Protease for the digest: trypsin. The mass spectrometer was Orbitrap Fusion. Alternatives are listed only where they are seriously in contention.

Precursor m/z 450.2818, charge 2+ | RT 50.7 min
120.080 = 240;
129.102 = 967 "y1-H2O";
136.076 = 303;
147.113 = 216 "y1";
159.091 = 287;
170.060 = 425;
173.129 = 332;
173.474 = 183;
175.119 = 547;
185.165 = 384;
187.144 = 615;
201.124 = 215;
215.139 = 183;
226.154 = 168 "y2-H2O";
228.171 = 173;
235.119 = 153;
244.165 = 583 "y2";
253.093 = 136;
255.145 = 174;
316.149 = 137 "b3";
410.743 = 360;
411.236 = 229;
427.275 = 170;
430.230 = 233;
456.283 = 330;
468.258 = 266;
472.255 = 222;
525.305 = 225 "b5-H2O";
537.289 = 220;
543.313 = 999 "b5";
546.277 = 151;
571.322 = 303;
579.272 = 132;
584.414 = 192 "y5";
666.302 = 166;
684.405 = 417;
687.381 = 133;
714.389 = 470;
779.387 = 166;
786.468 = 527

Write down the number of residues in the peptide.
Peptide length = 8 residues.

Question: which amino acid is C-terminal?
K, that is, lysine.

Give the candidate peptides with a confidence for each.
VSEVKLPK
Chance of being right: 0.90

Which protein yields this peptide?
Periaxin (Prx, O55103), residues 588 to 595.

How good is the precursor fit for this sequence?
A theoretical m/z of 450.2817 puts the error at +0.3 ppm.